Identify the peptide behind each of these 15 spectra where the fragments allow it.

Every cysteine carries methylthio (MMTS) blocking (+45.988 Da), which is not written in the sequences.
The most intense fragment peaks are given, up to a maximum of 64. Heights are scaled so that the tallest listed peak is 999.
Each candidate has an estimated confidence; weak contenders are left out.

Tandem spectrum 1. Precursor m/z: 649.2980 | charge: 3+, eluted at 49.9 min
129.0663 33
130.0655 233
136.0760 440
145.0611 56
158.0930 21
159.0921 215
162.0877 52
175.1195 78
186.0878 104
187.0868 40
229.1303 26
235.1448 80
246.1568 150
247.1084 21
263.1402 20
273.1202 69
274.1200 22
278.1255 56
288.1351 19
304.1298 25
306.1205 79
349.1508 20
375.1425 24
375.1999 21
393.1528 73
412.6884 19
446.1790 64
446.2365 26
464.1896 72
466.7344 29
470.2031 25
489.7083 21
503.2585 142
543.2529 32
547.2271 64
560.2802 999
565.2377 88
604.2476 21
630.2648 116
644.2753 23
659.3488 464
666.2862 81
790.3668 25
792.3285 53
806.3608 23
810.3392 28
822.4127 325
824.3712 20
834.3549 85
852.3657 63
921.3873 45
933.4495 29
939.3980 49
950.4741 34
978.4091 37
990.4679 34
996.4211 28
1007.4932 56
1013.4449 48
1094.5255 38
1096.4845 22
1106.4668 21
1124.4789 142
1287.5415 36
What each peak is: GA internal at 129.0663, Imm-Y at 136.0760, SG internal at 145.0611, y1-17 at 158.0930, Imm-W at 159.0921, y1 at 175.1195, GQ internal at 186.0878, y2-17 at 229.1303, YV-28 internal at 235.1448, y2 at 246.1568, YV internal at 263.1402, SGQ internal at 273.1202, b6-18(2+) at 274.1200, a3 at 278.1255, TW internal at 288.1351, b3 at 306.1205, GQY internal at 349.1508, b4-18 at 375.1425, y3 at 375.1999, b4 at 393.1528, b5-18 at 446.1790, y4 at 446.2365, b5 at 464.1896, y9-18(2+) at 466.7344, b9(2+) at 470.2031, b10-18(2+) at 489.7083, y5 at 503.2585, y6-17 at 543.2529, b6-18 at 547.2271, y6 at 560.2802, b6 at 565.2377, b12(2+) at 644.2753, y7 at 659.3488, b7 at 666.2862, y8 at 822.4127, a8 at 824.3712, b8-18 at 834.3549, b8 at 852.3657, b9-18 at 921.3873, y9-17 at 933.4495, b9 at 939.3980, y9 at 950.4741, b10-18 at 978.4091, y10-17 at 990.4679, b10 at 996.4211, y10 at 1007.4932, y11 at 1094.5255, a11 at 1096.4845, b11-18 at 1106.4668, b11 at 1124.4789, b12 at 1287.5415
Possible sequences:
1. N(-nh3)AHSATTWSGQYVGGAEAR - 60%
Neutral mass: 1944.872 Da

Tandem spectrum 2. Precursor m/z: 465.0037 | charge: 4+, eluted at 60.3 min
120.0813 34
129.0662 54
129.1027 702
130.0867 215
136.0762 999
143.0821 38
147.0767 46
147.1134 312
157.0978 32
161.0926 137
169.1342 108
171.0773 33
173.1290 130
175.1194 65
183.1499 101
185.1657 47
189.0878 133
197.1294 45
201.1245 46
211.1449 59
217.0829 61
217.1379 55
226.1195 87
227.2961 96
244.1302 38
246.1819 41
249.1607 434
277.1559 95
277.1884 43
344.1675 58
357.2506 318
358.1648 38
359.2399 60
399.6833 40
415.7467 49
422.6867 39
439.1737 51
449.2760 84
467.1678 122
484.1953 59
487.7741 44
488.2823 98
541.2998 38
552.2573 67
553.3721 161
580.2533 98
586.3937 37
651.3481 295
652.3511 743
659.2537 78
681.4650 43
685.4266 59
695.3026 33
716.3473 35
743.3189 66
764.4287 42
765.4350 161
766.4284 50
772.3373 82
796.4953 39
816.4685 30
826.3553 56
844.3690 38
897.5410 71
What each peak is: y1-18 at 129.1027, y1-17 at 130.0867, Imm-Y at 136.0762, y1 at 147.1134, y5(2+) at 277.1884, y3 at 357.2506, b6-17(2+) at 422.6867, y8(2+) at 449.2760, b3-17 at 467.1678, b3 at 484.1953, y5 at 553.3721, b4-17 at 580.2533, y6 at 681.4650, b5-17 at 743.3189, y7 at 796.4953, b6-17 at 844.3690, y8 at 897.5410
Possible sequences:
1. QW(diox)HLYTVTDKPVPIK - 85%
Theoretical neutral mass: 1855.9832 Da; Cleavages seen: 7 of 14; Neutral mass: 1855.986 Da

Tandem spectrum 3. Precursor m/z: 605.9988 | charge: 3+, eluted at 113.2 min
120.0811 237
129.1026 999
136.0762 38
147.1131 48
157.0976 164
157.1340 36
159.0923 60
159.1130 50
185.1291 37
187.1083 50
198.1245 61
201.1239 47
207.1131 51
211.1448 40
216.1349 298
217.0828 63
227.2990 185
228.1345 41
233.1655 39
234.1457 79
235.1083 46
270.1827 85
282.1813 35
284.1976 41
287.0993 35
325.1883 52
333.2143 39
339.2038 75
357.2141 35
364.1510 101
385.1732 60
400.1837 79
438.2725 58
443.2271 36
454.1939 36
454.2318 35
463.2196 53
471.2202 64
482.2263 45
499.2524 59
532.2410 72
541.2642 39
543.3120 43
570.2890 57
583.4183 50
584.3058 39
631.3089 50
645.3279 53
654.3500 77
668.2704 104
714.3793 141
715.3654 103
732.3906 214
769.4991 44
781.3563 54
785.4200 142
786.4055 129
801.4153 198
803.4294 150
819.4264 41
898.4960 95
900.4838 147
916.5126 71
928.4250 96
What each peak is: Imm-F at 120.0811, a2 at 129.1026, y1 at 147.1131, b2 at 157.0976, LA-28 internal at 157.1340, SV-28 internal at 159.1130, LA internal at 185.1291, SV internal at 187.1083, LS internal at 201.1239, y2-18 at 216.1349, NL internal at 228.1345, y2 at 234.1457, b3 at 270.1827, VLA internal at 284.1976, GDN internal at 287.0993, y3 at 333.2143, b4-18 at 339.2038, b4 at 357.2141, SVSE(-h2o) internal at 385.1732, GDNL internal at 400.1837, b5-18 at 438.2725, b6 at 543.3120, b7 at 654.3500, y7-18 at 714.3793, y7-17 at 715.3654, y7 at 732.3906, y8-18 at 785.4200, y8-17 at 786.4055, b8 at 801.4153, y8 at 803.4294, y9-18 at 898.4960, b9 at 900.4838, y9 at 916.5126
Possible sequences:
1. GVLSVSE(-h2o)FVLAGDNLVSK - 40%
2. GVLSVS(-h2o)EFVLAGDNLVSK - 35%
Neutral mass: 1814.975 Da

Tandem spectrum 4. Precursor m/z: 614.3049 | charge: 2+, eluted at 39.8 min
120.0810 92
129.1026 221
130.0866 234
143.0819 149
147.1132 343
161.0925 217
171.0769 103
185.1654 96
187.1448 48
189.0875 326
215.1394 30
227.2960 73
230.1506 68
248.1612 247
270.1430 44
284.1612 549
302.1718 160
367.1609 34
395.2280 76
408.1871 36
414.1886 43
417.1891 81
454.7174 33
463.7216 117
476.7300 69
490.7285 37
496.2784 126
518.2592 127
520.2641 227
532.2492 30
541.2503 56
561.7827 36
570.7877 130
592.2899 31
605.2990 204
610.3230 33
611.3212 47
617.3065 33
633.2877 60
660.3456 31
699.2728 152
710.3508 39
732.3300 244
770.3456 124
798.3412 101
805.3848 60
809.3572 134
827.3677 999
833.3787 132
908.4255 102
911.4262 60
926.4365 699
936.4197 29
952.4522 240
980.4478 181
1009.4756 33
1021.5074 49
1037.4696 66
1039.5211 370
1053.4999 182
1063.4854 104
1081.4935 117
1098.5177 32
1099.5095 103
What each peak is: Imm-F at 120.0810, y1-18 at 129.1026, y1-17 at 130.0866, y1 at 147.1132, a2 at 161.0925, b2-18 at 171.0769, TL-28 internal at 187.1448, b2 at 189.0875, TL internal at 215.1394, y2-18 at 230.1506, y2 at 248.1612, b3-18 at 284.1612, b3 at 302.1718, y3 at 395.2280, b8-18(2+) at 408.1871, y7(2+) at 414.1886, b8(2+) at 417.1891, y8-18(2+) at 454.7174, y8(2+) at 463.7216, b9(2+) at 490.7285, y4 at 496.2784, y9(2+) at 520.2641, b10-18(2+) at 532.2492, b10(2+) at 541.2503, y10-18(2+) at 561.7827, y10(2+) at 570.7877, parent-18(2+) at 605.2990, y5 at 633.2877, b7 at 732.3300, y6 at 770.3456, a8 at 805.3848, y7-18 at 809.3572, y7 at 827.3677, b8 at 833.3787, y8-18 at 908.4255, y8 at 926.4365, a9 at 952.4522, b9 at 980.4478, y9-18 at 1021.5074, y9 at 1039.5211, a10 at 1053.4999, b10-18 at 1063.4854, b10 at 1081.4935
Possible sequences:
1. STLVGHDTFTK + a sodium ion in place of a proton (+21.982 Da) (site open) - 90%
Protein's organism: Streptomyces avidinii; Neutral mass: 1226.595 Da

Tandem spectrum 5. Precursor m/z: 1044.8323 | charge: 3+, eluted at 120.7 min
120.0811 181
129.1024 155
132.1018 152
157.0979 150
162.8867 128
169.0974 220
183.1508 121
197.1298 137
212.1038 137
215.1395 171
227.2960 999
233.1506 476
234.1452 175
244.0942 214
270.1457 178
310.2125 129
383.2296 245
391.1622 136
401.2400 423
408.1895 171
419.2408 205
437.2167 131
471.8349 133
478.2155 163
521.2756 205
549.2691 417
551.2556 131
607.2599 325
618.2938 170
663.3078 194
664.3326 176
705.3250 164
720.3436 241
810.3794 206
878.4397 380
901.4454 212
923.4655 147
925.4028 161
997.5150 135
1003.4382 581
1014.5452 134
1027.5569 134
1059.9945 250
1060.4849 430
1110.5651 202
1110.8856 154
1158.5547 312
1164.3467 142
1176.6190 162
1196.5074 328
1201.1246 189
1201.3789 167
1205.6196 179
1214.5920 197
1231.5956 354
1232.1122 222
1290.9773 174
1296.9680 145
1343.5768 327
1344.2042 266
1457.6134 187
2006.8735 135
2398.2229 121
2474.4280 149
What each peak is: Imm-F at 120.0811, y1-18 at 129.1024, y2 at 234.1452, PVI internal at 310.2125, NEF internal at 391.1622, y4 at 478.2155, PSN(-nh3)GPL internal at 549.2691, y5 at 607.2599, b6 at 705.3250, y6 at 720.3436, b8 at 901.4454, b9-17 at 997.5150, y18(2+) at 1003.4382, b9 at 1014.5452, y19(2+) at 1059.9945, y10 at 1196.5074, y22(2+) at 1214.5920, y11 at 1343.5768, y12 at 1457.6134
Possible sequences:
1. TVNEFNPVIIPSN(-nh3)GPLNFDETMIEDESK - 35%
Neutral mass: 3131.475 Da

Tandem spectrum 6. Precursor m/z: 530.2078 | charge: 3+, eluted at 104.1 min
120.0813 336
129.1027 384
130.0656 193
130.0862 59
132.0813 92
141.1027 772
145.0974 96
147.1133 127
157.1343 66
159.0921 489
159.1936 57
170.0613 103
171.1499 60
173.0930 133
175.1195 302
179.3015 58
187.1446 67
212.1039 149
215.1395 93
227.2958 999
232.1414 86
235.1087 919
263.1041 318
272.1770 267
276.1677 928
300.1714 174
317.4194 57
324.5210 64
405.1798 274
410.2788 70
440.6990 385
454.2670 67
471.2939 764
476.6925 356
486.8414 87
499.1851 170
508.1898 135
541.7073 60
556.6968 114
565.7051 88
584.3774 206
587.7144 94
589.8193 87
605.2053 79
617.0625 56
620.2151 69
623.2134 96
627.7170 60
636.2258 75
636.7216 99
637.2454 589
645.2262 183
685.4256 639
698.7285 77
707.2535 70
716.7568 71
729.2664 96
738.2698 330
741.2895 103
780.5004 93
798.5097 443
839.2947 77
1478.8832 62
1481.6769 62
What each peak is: Imm-W at 159.0921, y1 at 175.1195, a2 at 272.1770, y2 at 276.1677, b2 at 300.1714, y10(2+) at 587.7144, y5-17 at 620.2151, y11-18(2+) at 636.2258, y11-18(2+) M+1 at 636.7216, y5 at 637.2454, y11(2+) at 645.2262, y12-18(2+) at 729.2664, y12(2+) at 738.2698
Possible sequences:
1. LWDDGVIDPCDTR with a calcium ion in place of two protons (+37.947 Da); the site is not settled - 90%
Neutral mass: 1587.602 Da

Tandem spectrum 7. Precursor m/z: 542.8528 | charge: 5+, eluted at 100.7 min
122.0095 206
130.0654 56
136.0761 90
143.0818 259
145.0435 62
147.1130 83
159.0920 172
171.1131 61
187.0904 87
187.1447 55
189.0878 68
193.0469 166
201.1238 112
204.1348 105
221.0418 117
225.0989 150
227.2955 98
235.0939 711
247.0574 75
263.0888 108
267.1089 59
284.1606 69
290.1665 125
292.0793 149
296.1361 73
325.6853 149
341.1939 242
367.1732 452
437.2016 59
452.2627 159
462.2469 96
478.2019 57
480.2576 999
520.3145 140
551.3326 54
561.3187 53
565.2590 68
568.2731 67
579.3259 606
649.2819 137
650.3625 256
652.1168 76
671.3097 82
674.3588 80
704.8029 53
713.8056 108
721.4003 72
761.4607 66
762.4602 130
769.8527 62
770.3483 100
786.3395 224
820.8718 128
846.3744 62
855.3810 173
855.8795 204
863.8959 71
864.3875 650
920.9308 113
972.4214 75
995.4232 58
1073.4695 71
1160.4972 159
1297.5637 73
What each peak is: AA internal at 143.0818, y1 at 147.1130, Imm-W at 159.0920, VA internal at 171.1131, ST internal at 189.0878, AC-28 internal at 193.0469, IS internal at 201.1238, y2 at 204.1348, AC internal at 221.0418, b2 at 225.0989, CI-28 internal at 235.0939, CI internal at 263.0888, EH internal at 267.1089, b6(2+) at 290.1665, AAC internal at 292.0793, b3 at 296.1361, b7(2+) at 325.6853, y3 at 341.1939, b4 at 367.1732, a5 at 452.2627, b5-18 at 462.2469, y8-17(2+) at 478.2019, b5 at 480.2576, a6 at 551.3326, b6-18 at 561.3187, b6 at 579.3259, y11(2+) at 649.2819, b7 at 650.3625, y6 at 671.3097, y12-18(2+) at 704.8029, y12(2+) at 713.8056, b8 at 721.4003, y13(2+) at 770.3483, y7 at 786.3395, y14(2+) at 820.8718, b24(3+) at 855.3810, y15-17(2+) at 855.8795, y15(2+) at 864.3875, y16(2+) at 920.9308, y8 at 972.4214, y17(2+) at 995.4232, y9 at 1073.4695, y10 at 1160.4972, y11 at 1297.5637
Possible sequences:
1. HSAALVAACISTIEHSTWN(deam)ESNHGK - 90%
2. HSAALVAACISTIEHSTWNESN(deam)HGK - 5%
Theoretical neutral mass: 2709.2275 Da; Cleavages seen: 21 of 24; Neutral mass: 2709.228 Da

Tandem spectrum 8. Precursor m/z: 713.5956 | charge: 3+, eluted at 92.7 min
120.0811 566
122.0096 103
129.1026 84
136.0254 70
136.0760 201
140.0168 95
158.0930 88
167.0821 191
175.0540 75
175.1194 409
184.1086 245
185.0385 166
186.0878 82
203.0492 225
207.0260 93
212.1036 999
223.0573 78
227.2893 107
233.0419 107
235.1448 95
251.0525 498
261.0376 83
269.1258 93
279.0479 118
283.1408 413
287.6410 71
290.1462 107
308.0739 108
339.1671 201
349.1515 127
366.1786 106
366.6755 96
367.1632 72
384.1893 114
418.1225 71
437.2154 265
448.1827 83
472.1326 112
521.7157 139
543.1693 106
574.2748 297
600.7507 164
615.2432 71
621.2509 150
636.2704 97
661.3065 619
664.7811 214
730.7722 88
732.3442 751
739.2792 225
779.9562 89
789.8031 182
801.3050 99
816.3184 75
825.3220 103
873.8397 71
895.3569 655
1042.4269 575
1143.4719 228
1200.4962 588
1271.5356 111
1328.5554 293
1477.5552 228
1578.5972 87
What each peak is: Imm-F at 120.0811, y1-17 at 158.0930, y1 at 175.1194, CG internal at 207.0260, a2 at 251.0525, b2-18 at 261.0376, b2 at 279.0479, y4(2+) at 287.6410, y2 at 290.1462, y6(2+) at 366.6755, y3 at 437.2154, y7(2+) at 448.1827, b4-18 at 472.1326, y8(2+) at 521.7157, b5-18 at 543.1693, y4 at 574.2748, y10(2+) at 600.7507, y11(2+) at 636.2704, y5 at 661.3065, y12(2+) at 664.7811, y13-17(2+) at 730.7722, y6 at 732.3442, y13(2+) at 739.2792, y14(2+) at 789.8031, y15-18(2+) at 816.3184, y15(2+) at 825.3220, y16-17(2+) at 873.8397, y7 at 895.3569, y8 at 1042.4269, y9 at 1143.4719, y10 at 1200.4962, y11 at 1271.5356, y12 at 1328.5554, y13 at 1477.5552, y14 at 1578.5972
Possible sequences:
1. ECPNATCGAGTFM(diox)ASHFDR - 90%
Theoretical neutral mass: 2137.7784 Da; Cleavages seen: 16 of 18; Neutral mass: 2137.765 Da

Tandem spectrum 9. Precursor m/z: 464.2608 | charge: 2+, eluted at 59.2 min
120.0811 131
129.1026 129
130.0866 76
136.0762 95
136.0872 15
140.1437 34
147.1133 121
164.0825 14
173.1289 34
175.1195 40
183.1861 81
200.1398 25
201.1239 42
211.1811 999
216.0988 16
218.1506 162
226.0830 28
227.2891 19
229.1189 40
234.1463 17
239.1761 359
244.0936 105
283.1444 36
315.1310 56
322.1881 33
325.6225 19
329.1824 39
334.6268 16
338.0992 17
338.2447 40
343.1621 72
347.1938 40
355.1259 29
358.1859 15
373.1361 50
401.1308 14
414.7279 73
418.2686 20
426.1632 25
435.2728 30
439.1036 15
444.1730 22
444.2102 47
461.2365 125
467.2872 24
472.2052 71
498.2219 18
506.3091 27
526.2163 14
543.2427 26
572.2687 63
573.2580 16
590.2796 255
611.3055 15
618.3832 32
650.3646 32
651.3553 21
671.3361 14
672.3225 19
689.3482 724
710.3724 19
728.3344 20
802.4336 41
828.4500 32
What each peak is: y1-18 at 129.1026, y1-17 at 130.0866, y1 at 147.1133, y2-18 at 200.1398, y2-17 at 201.1239, a2 at 211.1811, EN-28 internal at 216.0988, y2 at 218.1506, EN-18 internal at 226.0830, VE internal at 229.1189, b2 at 239.1761, EN internal at 244.0936, NEA internal at 315.1310, y3-18 at 329.1824, b3 at 338.2447, VEN internal at 343.1621, y3 at 347.1938, ENE-18 internal at 355.1259, ENE internal at 373.1361, ENEA internal at 444.1730, y4-17 at 444.2102, y4 at 461.2365, b4 at 467.2872, VENE internal at 472.2052, y5-18 at 572.2687, y5-17 at 573.2580, y5 at 590.2796, y6-18 at 671.3361, y6-17 at 672.3225, y6 at 689.3482, b6 at 710.3724, y7 at 802.4336
Possible sequences:
1. (+26)-VLVENEAK - 75%
Neutral mass: 926.507 Da

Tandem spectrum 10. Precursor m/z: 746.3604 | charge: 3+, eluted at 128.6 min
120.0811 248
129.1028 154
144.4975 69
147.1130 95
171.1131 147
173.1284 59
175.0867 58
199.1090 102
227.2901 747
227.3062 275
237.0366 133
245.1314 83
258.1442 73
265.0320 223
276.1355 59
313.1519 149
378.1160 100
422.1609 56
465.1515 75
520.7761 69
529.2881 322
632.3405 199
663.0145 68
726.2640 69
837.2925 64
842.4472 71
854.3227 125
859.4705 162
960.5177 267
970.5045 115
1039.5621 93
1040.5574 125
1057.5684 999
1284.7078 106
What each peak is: Imm-F at 120.0811, y1-18 at 129.1028, y1 at 147.1130, VA internal at 171.1131, PT internal at 199.1090, a2 at 237.0366, y2-17 at 258.1442, b2 at 265.0320, FQ internal at 276.1355, PTN internal at 313.1519, b3 at 378.1160, b4 at 465.1515, y9-17(2+) at 520.7761, y9(2+) at 529.2881, y5 at 632.3405, b6 at 726.2640, b7-17 at 837.2925, y7-17 at 842.4472, b7 at 854.3227, y7 at 859.4705, y8 at 960.5177, y9-18 at 1039.5621, y9-17 at 1040.5574, y9 at 1057.5684, y12 at 1284.7078
Possible sequences:
1. DCLSNFQVAGVPTNIN(-nh3)FLQK - 35%
2. DCLSNFQVAGVPTNINFLQ(-nh3)K - 35%
Neutral mass: 2236.059 Da

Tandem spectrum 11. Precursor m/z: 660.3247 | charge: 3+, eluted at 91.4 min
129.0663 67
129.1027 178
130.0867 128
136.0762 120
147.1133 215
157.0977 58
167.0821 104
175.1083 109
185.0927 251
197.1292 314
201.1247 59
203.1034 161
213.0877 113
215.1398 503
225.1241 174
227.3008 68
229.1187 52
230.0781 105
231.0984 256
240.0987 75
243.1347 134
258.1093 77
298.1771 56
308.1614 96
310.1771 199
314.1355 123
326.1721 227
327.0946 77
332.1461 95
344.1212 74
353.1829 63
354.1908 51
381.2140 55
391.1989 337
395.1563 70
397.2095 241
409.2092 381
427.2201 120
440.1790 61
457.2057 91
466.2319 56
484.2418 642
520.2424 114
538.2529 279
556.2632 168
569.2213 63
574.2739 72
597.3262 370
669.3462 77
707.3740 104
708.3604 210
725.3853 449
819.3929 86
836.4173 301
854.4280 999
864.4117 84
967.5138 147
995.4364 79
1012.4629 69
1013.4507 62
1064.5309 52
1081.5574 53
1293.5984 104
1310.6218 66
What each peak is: y1-18 at 129.1027, y1-17 at 130.0867, Imm-Y at 136.0762, y1 at 147.1133, T(-h2o)T-28 internal at 157.0977, T(-h2o)T-18 internal at 167.0821, T(-h2o)T internal at 185.0927, LT(-h2o) internal at 197.1292, IS internal at 201.1247, TE-28 internal at 203.1034, TE-18 internal at 213.0877, a2 at 215.1398, b2-18 at 225.1241, ID internal at 229.1187, DN internal at 230.0781, TE internal at 231.0984, EQ-18 internal at 240.0987, b2 at 243.1347, EQ internal at 258.1093, a3 at 298.1771, b3-18 at 308.1614, y2 at 310.1771, T(-h2o)TE internal at 314.1355, b3 at 326.1721, DNN internal at 344.1212, y6-18(2+) at 354.1908, y3 at 397.2095, b4-18 at 409.2092, b4 at 427.2201, IDNN internal at 457.2057, y4-18 at 466.2319, y4 at 484.2418, b5-18 at 538.2529, b5 at 556.2632, y5 at 597.3262, b6 at 669.3462, y6-18 at 707.3740, y6-17 at 708.3604, y6 at 725.3853, y7-18 at 836.4173, y7 at 854.4280, y8 at 967.5138, b9-17 at 995.4364, b9 at 1012.4629, y9-17 at 1064.5309, y9 at 1081.5574, y11-17 at 1293.5984, y11 at 1310.6218
Possible sequences:
1. ELT(-h2o)TEIDNNIEQISSYK - 75%
2. ELTT(-h2o)EIDNNIEQISSYK - 10%
Protein's organism: Homo sapiens; Neutral mass: 1977.952 Da

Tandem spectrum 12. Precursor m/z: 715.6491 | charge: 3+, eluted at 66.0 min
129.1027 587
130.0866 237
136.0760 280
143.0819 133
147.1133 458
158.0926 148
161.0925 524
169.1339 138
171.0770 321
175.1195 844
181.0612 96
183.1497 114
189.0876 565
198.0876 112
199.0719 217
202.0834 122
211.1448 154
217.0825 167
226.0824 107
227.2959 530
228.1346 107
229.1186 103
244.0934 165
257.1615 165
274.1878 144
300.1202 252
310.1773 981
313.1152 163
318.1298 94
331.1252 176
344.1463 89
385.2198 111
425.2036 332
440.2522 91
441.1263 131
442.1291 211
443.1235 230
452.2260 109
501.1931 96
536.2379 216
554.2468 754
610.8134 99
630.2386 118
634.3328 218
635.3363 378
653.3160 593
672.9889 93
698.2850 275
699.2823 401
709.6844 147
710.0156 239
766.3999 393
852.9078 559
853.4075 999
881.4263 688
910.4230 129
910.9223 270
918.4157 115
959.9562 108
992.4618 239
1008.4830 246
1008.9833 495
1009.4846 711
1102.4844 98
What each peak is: y1-18 at 129.1027, y1-17 at 130.0866, Imm-Y at 136.0760, y1 at 147.1133, a2 at 161.0925, b2-18 at 171.0770, b2 at 189.0876, SQ(deam)-18 internal at 199.0719, NS internal at 202.0834, SQ(deam) internal at 217.0825, LN internal at 228.1346, DL internal at 229.1186, Q(deam)N internal at 244.0934, b3-18 at 300.1202, y2 at 310.1773, SQ(deam)N-18 internal at 313.1152, b3 at 318.1298, SQ(deam)N internal at 331.1252, VED internal at 344.1463, y3 at 425.2036, b5-18 at 501.1931, y4-18 at 536.2379, y4 at 554.2468, b6-18 at 630.2386, y5 at 653.3160, y6 at 766.3999, y7 at 881.4263, y8-17 at 992.4618, y8 at 1009.4846
Possible sequences:
1. TSQ(deam)NSELNNM(ox)QDLVEDYK - 90%
2. TSQN(deam)SELNNM(ox)QDLVEDYK - 5%
Theoretical neutral mass: 2143.9216 Da; Cleavages seen: 10 of 17; Protein's organism: Homo sapiens; Neutral mass: 2143.925 Da

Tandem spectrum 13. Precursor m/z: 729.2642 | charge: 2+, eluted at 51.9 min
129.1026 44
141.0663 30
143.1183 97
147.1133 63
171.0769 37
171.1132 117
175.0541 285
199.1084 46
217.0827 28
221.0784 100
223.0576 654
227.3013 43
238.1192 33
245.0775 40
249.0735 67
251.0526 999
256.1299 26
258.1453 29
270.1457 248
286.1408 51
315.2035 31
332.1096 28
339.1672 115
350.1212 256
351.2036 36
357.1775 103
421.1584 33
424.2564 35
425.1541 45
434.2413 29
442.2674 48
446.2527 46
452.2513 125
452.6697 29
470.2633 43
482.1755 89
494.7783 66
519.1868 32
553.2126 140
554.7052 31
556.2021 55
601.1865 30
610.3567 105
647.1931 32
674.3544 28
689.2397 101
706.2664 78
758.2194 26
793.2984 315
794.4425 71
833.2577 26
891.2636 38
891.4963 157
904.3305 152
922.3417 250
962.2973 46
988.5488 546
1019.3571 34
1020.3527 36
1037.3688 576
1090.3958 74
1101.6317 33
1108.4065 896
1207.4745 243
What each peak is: y1-18 at 129.1026, VA-28 internal at 143.1183, y1 at 147.1133, VA internal at 171.1132, ES internal at 217.0827, CV-28 internal at 221.0784, a2 at 223.0576, DE internal at 245.0775, CV internal at 249.0735, b2 at 251.0526, y2-18 at 258.1453, VAD internal at 286.1408, b3-18 at 332.1096, b3 at 350.1212, b4 at 421.1584, y3 at 425.1541, y8-18(2+) at 452.6697, y4 at 482.1755, y9(2+) at 519.1868, y5 at 553.2126, y10(2+) at 554.7052, y6-17 at 689.2397, y6 at 706.2664, y7 at 793.2984, y8-18 at 904.3305, y8 at 922.3417, y9-18 at 1019.3571, y9-18 M+1 at 1020.3527, y9 at 1037.3688, y10-18 at 1090.3958, y10 at 1108.4065, y11 at 1207.4745
Possible sequences:
1. TCVADESH(ox)AGCEK - 90%
Theoretical neutral mass: 1456.5091 Da; Cleavages seen: 10 of 12; Protein's organism: Bos taurus; Neutral mass: 1456.514 Da

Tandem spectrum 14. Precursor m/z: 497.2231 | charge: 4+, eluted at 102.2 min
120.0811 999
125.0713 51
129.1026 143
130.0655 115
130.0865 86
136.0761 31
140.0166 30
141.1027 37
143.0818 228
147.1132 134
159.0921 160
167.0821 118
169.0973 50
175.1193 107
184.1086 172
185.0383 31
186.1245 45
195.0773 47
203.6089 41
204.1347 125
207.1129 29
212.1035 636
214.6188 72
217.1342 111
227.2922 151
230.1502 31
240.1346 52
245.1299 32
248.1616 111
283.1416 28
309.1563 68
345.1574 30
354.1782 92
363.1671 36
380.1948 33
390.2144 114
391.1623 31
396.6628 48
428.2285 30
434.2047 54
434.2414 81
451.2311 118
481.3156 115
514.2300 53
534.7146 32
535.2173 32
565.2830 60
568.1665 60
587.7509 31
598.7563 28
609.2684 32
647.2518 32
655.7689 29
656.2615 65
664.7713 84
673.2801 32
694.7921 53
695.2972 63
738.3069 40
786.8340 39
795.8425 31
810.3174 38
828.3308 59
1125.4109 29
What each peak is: Imm-F at 120.0811, b2-18 at 125.0713, y1-18 at 129.1026, y1-17 at 130.0865, AP-28 internal at 141.1027, b2 at 143.0818, y1 at 147.1132, Imm-W at 159.0921, AP internal at 169.0973, PN-28 internal at 184.1086, PN internal at 212.1035, PF-28 internal at 217.1342, y2-18 at 230.1502, b3 at 240.1346, PF internal at 245.1299, y2 at 248.1616, y4(2+) at 283.1416, PNP internal at 309.1563, b4 at 354.1782, APNP internal at 380.1948, b5-17 at 434.2047, y3 at 434.2414, b5 at 451.2311, y4 at 565.2830
Possible sequences:
1. AAPNPFGDAFQGPEMWTK with a sodium ion in place of a proton (+21.982 Da) (unlocalised) - 90%
Neutral mass: 1984.863 Da

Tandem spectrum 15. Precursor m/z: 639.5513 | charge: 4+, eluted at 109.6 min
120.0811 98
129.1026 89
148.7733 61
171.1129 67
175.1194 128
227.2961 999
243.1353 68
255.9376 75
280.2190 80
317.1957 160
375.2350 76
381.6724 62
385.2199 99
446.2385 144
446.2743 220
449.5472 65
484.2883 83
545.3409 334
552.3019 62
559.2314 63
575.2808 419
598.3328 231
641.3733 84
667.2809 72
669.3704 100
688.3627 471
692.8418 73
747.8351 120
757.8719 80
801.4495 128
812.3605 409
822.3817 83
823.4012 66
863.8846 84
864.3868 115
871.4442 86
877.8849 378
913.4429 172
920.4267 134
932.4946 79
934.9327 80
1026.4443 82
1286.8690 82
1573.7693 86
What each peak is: b2-17(2+) at 120.0811, y1 at 175.1194, LE internal at 243.1353, y3 at 317.1957, b3 at 385.2199, y4 at 446.2385, b4 at 484.2883, y5 at 575.2808, b5 at 598.3328, a6 at 641.3733, b6 at 669.3704, y6 at 688.3627, b13(2+) at 747.8351, y7 at 801.4495, b14(2+) at 812.3605, b15(2+) at 877.8849, b8 at 913.4429, y8 at 932.4946
Possible sequences:
1. RVEVNAEDEETTVEMILEEAAR, carrying a sodium ion in place of a proton (+21.982 Da) at an undetermined site - 90%
Neutral mass: 2554.176 Da

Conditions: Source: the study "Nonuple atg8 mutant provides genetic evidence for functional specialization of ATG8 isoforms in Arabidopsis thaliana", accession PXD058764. Sampled organism(s): Arabidopsis thaliana. The sample: strain: Col-0; material: seedlings, 7-day-old; extract: streptavidin pull-down of biotinylated proteins, on-bead trypsin digest. The protein sample was treated with trypsin for digestion. Fragmentation was carried out by HCD, with Orbitrap Exploris 480 as the instrument.